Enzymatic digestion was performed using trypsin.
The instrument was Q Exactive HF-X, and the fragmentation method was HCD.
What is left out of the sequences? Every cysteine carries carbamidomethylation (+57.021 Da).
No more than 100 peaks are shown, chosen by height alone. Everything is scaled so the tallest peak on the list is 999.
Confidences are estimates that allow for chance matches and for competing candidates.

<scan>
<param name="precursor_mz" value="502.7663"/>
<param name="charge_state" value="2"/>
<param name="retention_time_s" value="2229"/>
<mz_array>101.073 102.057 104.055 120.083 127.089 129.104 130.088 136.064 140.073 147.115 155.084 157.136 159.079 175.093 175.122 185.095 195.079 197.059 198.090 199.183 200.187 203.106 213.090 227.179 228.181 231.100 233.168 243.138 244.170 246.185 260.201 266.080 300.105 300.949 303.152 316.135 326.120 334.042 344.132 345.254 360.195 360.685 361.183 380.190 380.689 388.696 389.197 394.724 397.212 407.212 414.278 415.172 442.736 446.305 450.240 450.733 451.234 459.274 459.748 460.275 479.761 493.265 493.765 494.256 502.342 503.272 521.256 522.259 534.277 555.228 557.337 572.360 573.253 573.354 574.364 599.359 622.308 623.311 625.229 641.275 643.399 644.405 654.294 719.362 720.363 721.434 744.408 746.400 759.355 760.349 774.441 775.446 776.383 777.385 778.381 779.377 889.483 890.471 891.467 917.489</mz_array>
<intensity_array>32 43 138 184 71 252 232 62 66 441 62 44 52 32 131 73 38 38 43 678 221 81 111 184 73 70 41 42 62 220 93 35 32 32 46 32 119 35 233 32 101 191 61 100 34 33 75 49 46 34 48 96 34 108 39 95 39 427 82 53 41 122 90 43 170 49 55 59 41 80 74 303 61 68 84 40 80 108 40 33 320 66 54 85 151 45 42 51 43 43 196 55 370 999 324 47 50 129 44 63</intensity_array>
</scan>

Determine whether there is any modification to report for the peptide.
Negative.

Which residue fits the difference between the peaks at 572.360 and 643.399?
That is a gap of 71.039, so it matches alanine (A) (residue mass 71.037).

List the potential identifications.
ETMAIVNAR - highly likely, 90%

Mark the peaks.
102.06 -> a1 | 104.06 -> imm M | 175.12 -> y1 | 203.11 -> a2 | 213.09 -> b2-18 | 231.10 -> b2 | 344.13 -> b3-18 | 415.17 -> b4-18 | 459.27 -> y4 | 460.28 -> y4 iso1 | 494.26 -> precursor-17(2+) | 572.36 -> y5 | 643.40 -> y6 | 644.41 -> y6 iso1 | 774.44 -> y7 | 775.45 -> y7 iso1
Another precursor seems to contribute: LLGPTNTMR [z=2] - 227.18 -> b2 | 407.21 -> y3 | 521.26 -> y4 | 622.31 -> y5 | 719.36 -> y6 | 776.38 -> y7